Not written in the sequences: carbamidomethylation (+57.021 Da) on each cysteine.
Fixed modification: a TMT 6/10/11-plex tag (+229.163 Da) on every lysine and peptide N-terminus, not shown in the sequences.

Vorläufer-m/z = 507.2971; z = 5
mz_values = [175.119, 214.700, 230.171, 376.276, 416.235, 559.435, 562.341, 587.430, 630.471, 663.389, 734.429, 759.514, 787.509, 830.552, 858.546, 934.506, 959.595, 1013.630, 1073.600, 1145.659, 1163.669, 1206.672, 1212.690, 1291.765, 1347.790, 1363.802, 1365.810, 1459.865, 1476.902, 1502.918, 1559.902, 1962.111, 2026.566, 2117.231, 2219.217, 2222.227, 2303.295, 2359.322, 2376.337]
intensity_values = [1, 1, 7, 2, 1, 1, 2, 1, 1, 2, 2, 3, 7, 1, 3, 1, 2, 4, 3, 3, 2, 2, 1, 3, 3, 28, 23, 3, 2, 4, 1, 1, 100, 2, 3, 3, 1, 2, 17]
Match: ADGKAGDEKPEKSQR
Confidence: probable
Elemental formula: C97[13C]16H190N26[15N]4O34 | Cleavages seen: 4 of 14 | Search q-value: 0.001 | Organism: Homo sapiens | Observed mass: 2531.449 Da
Identified fragments: 175.119 [y1+] | 1459.865 [y8+] | 2117.231 [y13+] | 416.235 [b2+] | 1073.600 [b7+] | 1559.902 [b9+] | 230.171 [cleaved tag]

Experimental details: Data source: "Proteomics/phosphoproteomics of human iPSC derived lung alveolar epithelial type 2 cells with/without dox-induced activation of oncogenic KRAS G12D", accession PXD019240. The sample derives from Homo sapiens. Experimental condition: strain: iPSC line with NKX2-1 GFP and SFTPC tdTomato reporters; material: iPSC-derived alveolar epithelial type 2 cells; genotype: doxycycline-inducible KRAS G12D in AAVS1; extract: whole proteome; tmt mix: doxycycline vs vehicle. enzyme=trypsin. Tandem mass spectra were obtained on Q Exactive HF-X. Multiply charged fragments may be listed at their singly charged m/z, since the data were charge-deconvoluted.